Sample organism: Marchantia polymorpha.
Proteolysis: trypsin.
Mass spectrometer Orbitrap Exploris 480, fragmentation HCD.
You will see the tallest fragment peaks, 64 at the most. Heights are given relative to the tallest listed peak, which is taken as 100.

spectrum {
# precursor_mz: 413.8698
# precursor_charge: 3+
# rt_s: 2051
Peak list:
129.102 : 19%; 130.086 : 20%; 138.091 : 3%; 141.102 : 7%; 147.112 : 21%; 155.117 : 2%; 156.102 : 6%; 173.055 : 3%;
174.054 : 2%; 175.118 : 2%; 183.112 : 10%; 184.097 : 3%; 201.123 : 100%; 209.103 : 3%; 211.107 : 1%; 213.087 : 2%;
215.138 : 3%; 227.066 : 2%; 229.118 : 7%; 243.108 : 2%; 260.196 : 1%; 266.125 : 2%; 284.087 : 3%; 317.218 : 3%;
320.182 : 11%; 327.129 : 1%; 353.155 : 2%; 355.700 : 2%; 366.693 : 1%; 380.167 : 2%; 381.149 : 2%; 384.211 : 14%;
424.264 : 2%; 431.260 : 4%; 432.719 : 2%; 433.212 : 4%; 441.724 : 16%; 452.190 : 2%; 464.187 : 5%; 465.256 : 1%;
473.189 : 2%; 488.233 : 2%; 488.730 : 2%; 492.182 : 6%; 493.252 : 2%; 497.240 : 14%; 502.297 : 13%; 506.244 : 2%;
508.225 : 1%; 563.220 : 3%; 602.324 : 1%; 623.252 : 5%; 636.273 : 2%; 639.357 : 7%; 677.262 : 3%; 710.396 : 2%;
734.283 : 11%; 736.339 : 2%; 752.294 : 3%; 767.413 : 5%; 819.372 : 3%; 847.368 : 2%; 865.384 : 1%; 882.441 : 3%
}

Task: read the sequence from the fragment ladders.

Neutral precursor mass: 1238.588 Da, from m/z 413.8698 at charge 3+.

Beginning at water plus a proton (19.018), read the y ions from the C-terminus:
y1 147.112: +128.094 = K
y2 260.196: +113.084 = L/I
y3 317.218: +57.022 = G
y4 431.260: +114.042 = N
y5 502.297: +71.037 = A
y6 639.357: +137.060 = H
y7 710.396: +71.039 = A
y8 767.413: +57.017 = G
y9 882.441: +115.028 = a mass that would fit D
MH+ - last y ion: 357.15 = an unread stretch

In the b series, reading runs from the N-terminus and begins at a proton (1.007):
b2 229.118: +228.111 = possibly D + L/I, or E + V, or M + P
b4 473.189: +244.071 = possibly D + E, or M(+15.99) + P

From b 229.118, y 882.441 and the neutral mass: 129.04 = E

That gives [228.111 Da]E[115.028 Da]GAHANGLK; these steps do not settle the rest. L is written for L/I.

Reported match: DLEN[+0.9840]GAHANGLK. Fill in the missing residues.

DL weighs 228.111, for the gap of 228.111.
N[+0.9840] weighs 115.027, for the gap of 115.028.
Its calculated mass is 1238.589 Da, and the precursor gives 1238.588.

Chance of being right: 99%
Labelled peaks:
ion	m/z
y1-H2O	129.102
y1-NH3	130.086
y1	147.112
int. N[+0.9840]G	173.055
a2	201.123
int. AH	209.103
b2-H2O	211.107
b2	229.118
int. ANG	243.108
y2	260.196
int. GAH	266.125
y3	317.218
y6++	320.182
y7++	355.700
int. HANG	380.167
int. N[+0.9840]GAH	381.149
y8++	384.211
y4	431.260
y9-NH3++	433.212
y9++	441.724
b4	473.189
y10-H2O++	497.240
y5	502.297
y10++	506.244
y6	639.357
y7	710.396
y8	767.413
y9	882.441